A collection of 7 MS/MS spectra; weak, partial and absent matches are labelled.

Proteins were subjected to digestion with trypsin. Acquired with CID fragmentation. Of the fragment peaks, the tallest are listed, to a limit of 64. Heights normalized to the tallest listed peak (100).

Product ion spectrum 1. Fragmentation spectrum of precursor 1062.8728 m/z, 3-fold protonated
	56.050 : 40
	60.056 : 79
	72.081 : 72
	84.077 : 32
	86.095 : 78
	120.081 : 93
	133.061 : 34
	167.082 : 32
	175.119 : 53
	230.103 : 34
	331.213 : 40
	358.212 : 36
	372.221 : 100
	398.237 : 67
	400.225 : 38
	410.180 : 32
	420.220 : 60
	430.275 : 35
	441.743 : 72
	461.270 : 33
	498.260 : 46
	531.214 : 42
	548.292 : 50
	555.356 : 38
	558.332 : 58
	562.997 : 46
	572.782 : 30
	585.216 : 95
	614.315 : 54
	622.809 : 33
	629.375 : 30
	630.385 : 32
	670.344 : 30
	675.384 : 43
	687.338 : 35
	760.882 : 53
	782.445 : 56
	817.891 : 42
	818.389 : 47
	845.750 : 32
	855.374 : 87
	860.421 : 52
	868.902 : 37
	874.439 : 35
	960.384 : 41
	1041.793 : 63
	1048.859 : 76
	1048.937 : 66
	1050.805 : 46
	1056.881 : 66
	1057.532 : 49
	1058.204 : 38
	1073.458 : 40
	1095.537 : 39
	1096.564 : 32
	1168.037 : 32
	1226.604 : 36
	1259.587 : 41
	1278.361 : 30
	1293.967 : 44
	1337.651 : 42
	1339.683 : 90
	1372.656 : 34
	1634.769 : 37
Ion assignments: 175.12 y1 +R, 331.21 y3 +GV, 430.28 y4 +V, 558.33 y5 +Q, 629.38 y6 +A, 548.29 y10(2+), 1226.60 y11 +M, 1339.68 y12 +L, 670.34 y12(2+), 1337.65 y23(2+), 675.38 b5, 572.78 b9(2+), 1259.59 b10 +D, 1372.66 b11 +L, 1634.77 b13 +FD, 817.89 b13(2+), 874.44 b14(2+) +I, 1096.56 b18(2+), 1056.88 prec-NH3(3+), 585.22 internal-PDEQD, 72.08 imm(V), 86.10 imm(L/I), 120.08 imm(F), 818.39 b13(2+) iso1
Peptide call: LRELYPDEQDLFDIVLMTNNHAQVGVR as its M+1 isotope
Probability: 0.90
Lower-ranked matches: none

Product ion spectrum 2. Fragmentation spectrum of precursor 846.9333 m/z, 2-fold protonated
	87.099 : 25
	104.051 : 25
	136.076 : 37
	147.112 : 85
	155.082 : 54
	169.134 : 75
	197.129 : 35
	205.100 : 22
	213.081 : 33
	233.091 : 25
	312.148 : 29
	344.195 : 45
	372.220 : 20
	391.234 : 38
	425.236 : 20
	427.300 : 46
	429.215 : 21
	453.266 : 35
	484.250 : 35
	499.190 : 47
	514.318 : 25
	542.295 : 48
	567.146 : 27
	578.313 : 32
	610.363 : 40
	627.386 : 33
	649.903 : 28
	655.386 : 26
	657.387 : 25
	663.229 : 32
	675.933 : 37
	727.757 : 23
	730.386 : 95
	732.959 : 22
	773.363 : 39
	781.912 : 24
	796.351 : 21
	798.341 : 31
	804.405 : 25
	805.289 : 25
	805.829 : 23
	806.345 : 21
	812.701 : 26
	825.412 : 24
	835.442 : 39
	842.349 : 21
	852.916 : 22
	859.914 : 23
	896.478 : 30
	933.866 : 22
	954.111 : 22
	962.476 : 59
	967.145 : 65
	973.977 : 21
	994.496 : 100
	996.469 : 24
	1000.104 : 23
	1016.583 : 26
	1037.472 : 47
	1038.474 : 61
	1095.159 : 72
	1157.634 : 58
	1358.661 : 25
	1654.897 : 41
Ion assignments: 147.11 y1 +K, 796.35 y6, 1038.47 y8 +EL, 429.22 b3 +EWL, 542.30 b4 +L, 655.39 b5 +L, 627.39 a5, 104.05 imm(M), 136.08 imm(Y)
Peptide call: EWLLLELEMYPEK
Probability: 0.90
Lower-ranked matches: none

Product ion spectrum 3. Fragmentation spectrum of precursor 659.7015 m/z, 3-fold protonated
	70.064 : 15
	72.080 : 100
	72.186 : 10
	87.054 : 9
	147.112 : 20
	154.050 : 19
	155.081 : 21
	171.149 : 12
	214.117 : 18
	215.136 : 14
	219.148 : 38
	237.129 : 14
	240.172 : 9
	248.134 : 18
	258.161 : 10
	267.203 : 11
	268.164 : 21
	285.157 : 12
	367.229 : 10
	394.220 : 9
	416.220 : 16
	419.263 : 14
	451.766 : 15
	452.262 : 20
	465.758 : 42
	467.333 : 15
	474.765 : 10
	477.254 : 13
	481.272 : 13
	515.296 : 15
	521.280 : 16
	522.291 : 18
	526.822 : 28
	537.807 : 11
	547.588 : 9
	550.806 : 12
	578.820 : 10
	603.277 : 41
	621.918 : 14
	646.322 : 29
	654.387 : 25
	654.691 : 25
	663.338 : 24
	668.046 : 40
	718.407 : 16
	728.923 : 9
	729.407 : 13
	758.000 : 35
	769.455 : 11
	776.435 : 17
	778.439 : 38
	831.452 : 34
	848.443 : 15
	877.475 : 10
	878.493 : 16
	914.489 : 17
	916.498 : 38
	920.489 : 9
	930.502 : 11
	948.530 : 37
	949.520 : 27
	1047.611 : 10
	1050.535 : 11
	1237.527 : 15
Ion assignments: 147.11 y1 +K, 663.34 y5, 776.44 y6 +I, 877.48 y7 +T, 948.53 y8 +A, 474.77 y8(2+), 728.92 y13(2+), 778.44 y14(2+) +V, 214.12 b2 +VN, 285.16 b3 +A, 521.28 b5 +HV, 831.45 b8 +PVN, 416.22 b8(2+), 930.50 b9 +V, 465.76 b9(2+), 515.30 b10(2+) +V, 550.81 b11(2+) +A, 646.32 y5-NH3, 769.46 y14-H2O(2+), 70.06 imm(P), 72.08 imm(V), 87.05 imm(N)
Peptide call: VNAHVPVNVVATIQMKEK
Probability: 0.99
Lower-ranked matches: none

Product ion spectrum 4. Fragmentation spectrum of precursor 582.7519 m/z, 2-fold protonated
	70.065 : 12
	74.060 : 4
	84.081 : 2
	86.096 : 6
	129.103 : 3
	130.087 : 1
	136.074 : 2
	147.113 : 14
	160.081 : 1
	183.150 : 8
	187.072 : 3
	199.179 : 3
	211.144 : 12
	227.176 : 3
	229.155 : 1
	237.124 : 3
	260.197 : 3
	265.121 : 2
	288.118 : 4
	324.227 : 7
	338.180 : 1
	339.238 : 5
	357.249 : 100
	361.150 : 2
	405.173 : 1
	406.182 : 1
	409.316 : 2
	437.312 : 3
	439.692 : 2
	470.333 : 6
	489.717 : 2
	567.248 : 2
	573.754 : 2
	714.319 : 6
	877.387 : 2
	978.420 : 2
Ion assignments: 338.18 y2 +YR, 567.25 y4 +DN, 714.32 y5 +F, 877.39 y6 +Y, 978.42 y7 +T, 489.72 y7(2+), 187.07 b2 +AD, 288.12 b3 +T, 74.06 imm(T), 136.07 imm(Y)
Peptide call: ADTYFDNYR
Probability: 0.90
Lower-ranked matches: none

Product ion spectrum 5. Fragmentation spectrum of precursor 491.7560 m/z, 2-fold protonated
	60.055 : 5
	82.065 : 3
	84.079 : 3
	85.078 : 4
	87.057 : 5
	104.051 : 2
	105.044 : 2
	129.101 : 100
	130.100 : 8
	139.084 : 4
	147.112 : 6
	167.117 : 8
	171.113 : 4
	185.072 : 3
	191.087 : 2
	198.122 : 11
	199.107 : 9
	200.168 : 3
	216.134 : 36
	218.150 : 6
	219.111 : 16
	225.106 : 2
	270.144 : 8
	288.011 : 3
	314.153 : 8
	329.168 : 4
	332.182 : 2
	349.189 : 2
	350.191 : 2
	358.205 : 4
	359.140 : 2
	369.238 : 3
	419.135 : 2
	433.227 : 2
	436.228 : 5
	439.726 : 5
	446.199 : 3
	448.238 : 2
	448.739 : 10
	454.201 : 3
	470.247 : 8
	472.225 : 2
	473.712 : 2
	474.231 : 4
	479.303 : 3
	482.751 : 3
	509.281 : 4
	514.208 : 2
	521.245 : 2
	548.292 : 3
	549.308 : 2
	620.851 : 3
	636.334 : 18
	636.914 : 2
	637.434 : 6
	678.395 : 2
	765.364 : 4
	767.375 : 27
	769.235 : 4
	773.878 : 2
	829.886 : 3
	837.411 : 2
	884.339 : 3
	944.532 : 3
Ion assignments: 147.11 y1 +K, 218.15 y2 +A, 349.19 y3 +M, 436.23 y4 +S, 549.31 y5 +L, 636.33 y6 +S, 767.38 y7 +M, 448.24 y8(2+) +K, 216.13 b2 +SK, 765.36 b7, 129.10 y1-H2O, 439.73 y8-NH3(2+), 198.12 b2-H2O, 199.11 b2-NH3, 329.17 b3-H2O, 482.75 prec-H2O(2+), 84.08 imm(K-NH3), 104.05 imm(M)
Peptide call: SKMSLSMAK
Probability: 0.99
Lower-ranked matches: none

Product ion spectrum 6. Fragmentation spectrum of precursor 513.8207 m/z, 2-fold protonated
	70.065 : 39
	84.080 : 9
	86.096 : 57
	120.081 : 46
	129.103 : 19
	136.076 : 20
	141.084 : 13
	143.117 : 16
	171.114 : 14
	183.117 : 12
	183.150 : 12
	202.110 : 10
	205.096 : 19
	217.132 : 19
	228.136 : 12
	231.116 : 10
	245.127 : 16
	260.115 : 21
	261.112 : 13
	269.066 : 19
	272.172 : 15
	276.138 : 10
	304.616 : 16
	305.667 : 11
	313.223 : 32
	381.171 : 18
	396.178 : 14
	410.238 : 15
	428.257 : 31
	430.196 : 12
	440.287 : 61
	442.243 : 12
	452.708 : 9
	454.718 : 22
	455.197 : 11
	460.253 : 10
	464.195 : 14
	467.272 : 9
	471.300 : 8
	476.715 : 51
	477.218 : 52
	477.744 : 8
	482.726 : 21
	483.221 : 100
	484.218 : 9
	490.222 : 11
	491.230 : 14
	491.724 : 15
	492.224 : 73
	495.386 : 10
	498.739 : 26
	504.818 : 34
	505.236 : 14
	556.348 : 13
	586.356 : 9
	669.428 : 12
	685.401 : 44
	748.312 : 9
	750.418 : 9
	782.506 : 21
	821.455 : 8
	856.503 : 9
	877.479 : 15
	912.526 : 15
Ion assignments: 428.26 y4, 556.35 y5 +K, 669.43 y6 +L, 782.51 y7 +L, 440.29 y8(2+) +P, 245.13 b2 +FP, 471.30 b4 +LL, 129.10 y1-H2O, 410.24 y4-H2O, 217.13 a2, 504.82 prec-H2O(2+), 70.07 imm(P), 84.08 imm(K-NH3), 86.10 imm(L/I), 120.08 imm(F)
Peptide call: FPLLKPSPK
Probability: 0.65
Lower-ranked matches: none

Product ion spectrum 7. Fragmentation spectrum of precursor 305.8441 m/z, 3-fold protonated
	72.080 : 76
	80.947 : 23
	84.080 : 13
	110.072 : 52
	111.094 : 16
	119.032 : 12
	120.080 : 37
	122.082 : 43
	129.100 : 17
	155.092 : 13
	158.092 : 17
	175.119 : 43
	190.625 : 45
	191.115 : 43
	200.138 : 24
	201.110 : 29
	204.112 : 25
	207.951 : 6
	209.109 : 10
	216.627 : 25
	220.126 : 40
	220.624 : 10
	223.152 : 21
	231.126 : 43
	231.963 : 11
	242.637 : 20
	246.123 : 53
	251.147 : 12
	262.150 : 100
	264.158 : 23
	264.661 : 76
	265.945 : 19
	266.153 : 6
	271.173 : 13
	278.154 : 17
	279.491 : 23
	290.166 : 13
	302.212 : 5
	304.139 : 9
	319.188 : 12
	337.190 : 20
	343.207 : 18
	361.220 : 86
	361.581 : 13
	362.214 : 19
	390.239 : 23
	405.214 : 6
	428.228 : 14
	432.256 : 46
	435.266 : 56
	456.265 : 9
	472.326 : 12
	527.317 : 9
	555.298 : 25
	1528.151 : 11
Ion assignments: 175.12 y1 +R, 262.15 y2 +S, 361.22 y3 +V, 432.26 y4 +A, 290.17 y5(2+) +F, 242.64 b4(2+), 555.30 b5 +A, 278.15 b5(2+), 158.09 y1-NH3, 343.21 y3-H2O, 319.19 b3-H2O, 405.21 internal-FAVS, 72.08 imm(V), 84.08 imm(K-NH3), 110.07 imm(H), 120.08 imm(F)
Peptide call: HKAFAVSR
Probability: 0.99
Lower-ranked matches: none